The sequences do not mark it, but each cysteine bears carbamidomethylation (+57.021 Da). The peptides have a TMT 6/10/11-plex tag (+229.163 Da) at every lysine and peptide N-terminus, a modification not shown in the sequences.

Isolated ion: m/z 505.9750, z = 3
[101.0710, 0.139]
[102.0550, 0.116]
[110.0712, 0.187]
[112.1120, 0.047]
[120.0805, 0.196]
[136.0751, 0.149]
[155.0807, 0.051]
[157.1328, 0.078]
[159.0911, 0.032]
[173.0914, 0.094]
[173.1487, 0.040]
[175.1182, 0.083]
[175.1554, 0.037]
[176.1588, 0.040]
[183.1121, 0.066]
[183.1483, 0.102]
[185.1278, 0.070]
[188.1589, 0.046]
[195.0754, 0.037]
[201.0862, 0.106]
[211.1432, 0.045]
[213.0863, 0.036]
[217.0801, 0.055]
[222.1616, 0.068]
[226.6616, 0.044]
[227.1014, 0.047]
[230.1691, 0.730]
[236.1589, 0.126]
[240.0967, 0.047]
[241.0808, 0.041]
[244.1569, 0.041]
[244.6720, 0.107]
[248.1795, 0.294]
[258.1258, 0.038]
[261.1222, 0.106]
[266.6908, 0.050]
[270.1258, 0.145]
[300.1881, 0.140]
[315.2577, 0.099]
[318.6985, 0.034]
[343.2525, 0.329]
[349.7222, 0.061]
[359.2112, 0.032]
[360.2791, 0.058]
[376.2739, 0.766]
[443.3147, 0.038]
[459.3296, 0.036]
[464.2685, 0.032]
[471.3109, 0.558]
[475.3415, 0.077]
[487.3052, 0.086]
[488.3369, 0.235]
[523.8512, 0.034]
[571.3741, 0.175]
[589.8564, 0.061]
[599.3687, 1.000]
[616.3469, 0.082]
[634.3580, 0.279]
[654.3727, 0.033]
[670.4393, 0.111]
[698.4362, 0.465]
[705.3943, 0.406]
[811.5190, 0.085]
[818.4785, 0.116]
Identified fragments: y_1 +K at 376.2739; y_3 +EE at 634.3580; y_4 +A at 705.3943; y_5 +L at 818.4785; b_1 +L at 343.2525; b_2 +Q at 471.3109; b_3 +Q at 599.3687; b_4 +V at 698.4362; b_5 +L at 811.5190; y_2-18 at 487.3052; y_2-18^2 at 244.1569; y_3-18 at 616.3469; a_1 at 315.2577; a_2 at 443.3147; a_3 at 571.3741; a_4 at 670.4393; internal-LA-28 at 157.1328; internal-AE-28 at 173.0914; internal-LA at 185.1278; internal-AE at 201.0862; imm Q at 101.0710; imm E at 102.0550; tag ion at 230.1691
Likeliest peptide: LQQVLAEEK
Confidence: 0.99
Modified residues: only the fixed ones | Chemical formula: C62[13C]8H120N14[15N]2O20 | Calculated mass: 1514.9074 Da | Error: -2.8 ppm | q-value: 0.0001 | From protein: Active breakpoint cluster region-related protein (Abr, A0A571BG95) | Location: 45-53 | Taxon: Mus musculus | Neutral mass: 1514.903 Da | Order taken from the database: none

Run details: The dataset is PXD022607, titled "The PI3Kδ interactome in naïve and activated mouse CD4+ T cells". Sample organism: Mus musculus. The sample: material: CD4+ T cell blasts; extract: streptavidin affinity purification; mixed: p110δ-AviTag vs control pull-down, unstimulated vs TCR-stimulated. Proteins were cut into peptides with trypsin. Acquisition details: instrument Q Exactive Plus, fragmentation HCD.